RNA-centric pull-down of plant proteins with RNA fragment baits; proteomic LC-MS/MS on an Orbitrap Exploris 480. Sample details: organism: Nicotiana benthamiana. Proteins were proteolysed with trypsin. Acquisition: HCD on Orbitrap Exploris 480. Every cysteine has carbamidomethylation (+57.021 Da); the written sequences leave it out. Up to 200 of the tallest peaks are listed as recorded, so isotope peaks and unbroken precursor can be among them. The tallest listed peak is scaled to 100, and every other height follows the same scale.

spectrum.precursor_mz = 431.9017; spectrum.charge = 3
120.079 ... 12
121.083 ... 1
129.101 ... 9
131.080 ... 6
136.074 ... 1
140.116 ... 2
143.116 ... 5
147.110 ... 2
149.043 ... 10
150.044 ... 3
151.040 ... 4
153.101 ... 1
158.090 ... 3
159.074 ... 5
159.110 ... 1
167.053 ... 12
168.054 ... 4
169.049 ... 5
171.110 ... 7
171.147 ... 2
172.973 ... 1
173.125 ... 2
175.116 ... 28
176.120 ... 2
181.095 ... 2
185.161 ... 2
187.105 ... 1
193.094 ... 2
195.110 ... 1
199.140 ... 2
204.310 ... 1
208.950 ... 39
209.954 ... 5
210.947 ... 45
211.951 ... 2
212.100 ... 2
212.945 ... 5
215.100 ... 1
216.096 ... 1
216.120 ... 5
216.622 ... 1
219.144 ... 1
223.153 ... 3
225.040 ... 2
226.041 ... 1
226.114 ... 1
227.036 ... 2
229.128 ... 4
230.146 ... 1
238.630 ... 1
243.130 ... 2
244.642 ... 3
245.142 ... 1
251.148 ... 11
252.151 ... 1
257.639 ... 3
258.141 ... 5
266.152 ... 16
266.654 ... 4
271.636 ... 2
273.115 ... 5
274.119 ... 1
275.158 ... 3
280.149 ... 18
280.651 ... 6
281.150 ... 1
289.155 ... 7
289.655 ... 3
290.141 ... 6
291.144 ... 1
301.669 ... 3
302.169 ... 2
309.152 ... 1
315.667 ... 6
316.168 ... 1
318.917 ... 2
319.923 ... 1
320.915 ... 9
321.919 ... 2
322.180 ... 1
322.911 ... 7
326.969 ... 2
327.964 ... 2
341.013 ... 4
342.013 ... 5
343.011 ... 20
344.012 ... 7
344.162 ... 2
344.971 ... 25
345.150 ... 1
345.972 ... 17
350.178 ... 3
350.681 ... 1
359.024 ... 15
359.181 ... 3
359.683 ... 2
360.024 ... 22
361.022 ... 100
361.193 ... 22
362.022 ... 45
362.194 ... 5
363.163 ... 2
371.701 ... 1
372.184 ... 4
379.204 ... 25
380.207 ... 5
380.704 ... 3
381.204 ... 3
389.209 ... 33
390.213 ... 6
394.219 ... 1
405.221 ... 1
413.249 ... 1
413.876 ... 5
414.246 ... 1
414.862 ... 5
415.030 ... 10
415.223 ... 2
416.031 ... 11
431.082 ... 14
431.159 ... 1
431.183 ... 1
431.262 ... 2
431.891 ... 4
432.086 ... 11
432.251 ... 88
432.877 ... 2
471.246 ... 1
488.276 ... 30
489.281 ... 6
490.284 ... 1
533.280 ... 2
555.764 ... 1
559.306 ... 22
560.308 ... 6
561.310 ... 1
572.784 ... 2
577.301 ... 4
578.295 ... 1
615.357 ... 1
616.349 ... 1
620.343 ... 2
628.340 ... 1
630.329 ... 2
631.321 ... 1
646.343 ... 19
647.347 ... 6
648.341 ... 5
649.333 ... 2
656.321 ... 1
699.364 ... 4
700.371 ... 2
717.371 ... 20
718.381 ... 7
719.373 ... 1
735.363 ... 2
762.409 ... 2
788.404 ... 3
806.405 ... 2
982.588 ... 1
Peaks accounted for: 175.116 (y1) | 290.141 (y2) | 389.209 (y3) | 195.110 (y3(2+)) | 488.276 (y4) | 244.642 (y4(2+)) | 646.343 (y6) | 251.148 (b2) | 379.204 (b3) | 238.630 (b4(2+)) | 577.301 (b5) | 289.155 (b5(2+)) | 648.341 (b6) | 735.363 (b7) | 806.405 (b8) | 158.090 (y1-NH3) | 273.115 (y2-NH3) | 372.184 (y3-NH3) | 471.246 (y4-NH3) | 699.364 (y7-H2O) | 361.193 (b3-H2O) | 280.149 (b5-H2O(2+)) | 630.329 (b6-H2O) | 315.667 (b6-H2O(2+)) | 359.181 (b7-H2O(2+)) | 223.153 (a2) | 620.343 (a6) | 258.141 (internal SAV) | 176.120 (y1+i) | 245.142 (y4(2+)+i) | 252.151 (b2+i) | 274.119 (y2-NH3+i) | 280.651 (b5-H2O(2+)+i) | 281.150 (b5-H2O(2+)+2i) | 289.655 (b5(2+)+i) | 291.144 (y2+i) | 316.168 (b6-H2O(2+)+i) | 359.683 (b7-H2O(2+)+i) | 362.194 (b3-H2O+i) | 380.207 (b3+i) | 390.213 (y3+i) | 489.281 (y4+i) | 490.284 (y4+2i) | 647.347 (y6+i) | 700.371 (y7-H2O+i)
Interpretation: HLQPTASAVVDR [high]
PTMs: none | Precursor error: -0.3 ppm | Cleavages seen: 10 of 11 | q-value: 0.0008 | Neutral mass: 1292.683 Da